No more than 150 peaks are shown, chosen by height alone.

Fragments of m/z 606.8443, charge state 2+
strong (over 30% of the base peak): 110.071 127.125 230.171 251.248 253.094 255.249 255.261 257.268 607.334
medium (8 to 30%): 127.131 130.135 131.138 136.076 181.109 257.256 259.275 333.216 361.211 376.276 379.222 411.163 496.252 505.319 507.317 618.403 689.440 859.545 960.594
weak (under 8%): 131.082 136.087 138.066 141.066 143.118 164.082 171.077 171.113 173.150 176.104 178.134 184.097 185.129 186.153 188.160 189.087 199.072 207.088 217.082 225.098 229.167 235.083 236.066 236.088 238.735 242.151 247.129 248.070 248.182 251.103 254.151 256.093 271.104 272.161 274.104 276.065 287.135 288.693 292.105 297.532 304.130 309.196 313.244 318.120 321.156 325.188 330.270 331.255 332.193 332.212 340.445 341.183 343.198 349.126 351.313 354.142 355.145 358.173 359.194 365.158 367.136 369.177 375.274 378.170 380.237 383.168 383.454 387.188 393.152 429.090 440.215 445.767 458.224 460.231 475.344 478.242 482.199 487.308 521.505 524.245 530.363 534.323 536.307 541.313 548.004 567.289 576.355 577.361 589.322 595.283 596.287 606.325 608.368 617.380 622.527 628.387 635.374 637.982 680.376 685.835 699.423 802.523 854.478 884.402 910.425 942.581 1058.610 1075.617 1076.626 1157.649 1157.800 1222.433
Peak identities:
376.276 y1 +K[TMT6plex]
505.319 y2 +E
618.403 y3 +L
689.440 y4 +A
802.523 y5 +I
859.545 y6 +G
960.594 y7 +T
1075.617 y8 +D
253.094 b2 +HD
354.142 b3 +T
411.163 b4 +G
524.245 b5 +I
595.283 b6 +A
487.308 y2-18
942.581 y7-18
235.083 b2-18
393.152 b4-18
225.098 a2
383.168 a4
496.252 a5
567.289 a6
242.151 internal-GIA
254.151 internal-TGI-18
256.093 internal-DTG-18
272.161 internal-TGI
274.104 internal-DTG
343.198 internal-TGIA
387.188 internal-DTGI
110.071 imm. H
230.171 whole tag
127.125 reporter
127.131 reporter
130.135 reporter
131.138 reporter
236.088 b2-18 13C
355.145 b3 13C
596.287 b6 13C
1076.626 y8 13C
Putative peptide: HDTGIALEK[TMT6plex] (0.99)
Neutral mass: 1211.674 Da

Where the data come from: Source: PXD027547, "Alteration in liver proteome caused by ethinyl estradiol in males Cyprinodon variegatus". The sample originates from Cyprinodon variegatus. Experimental condition: run type: fraction series; material: liver; sex: male; TMT mix: 5 ethinyl estradiol 100 ng/L pools and 5 solvent control (DMSO) pools; time: 7 days exposure. The peptides come from proteins digested with trypsin. What were the spectra measured on? LTQ Orbitrap Elite.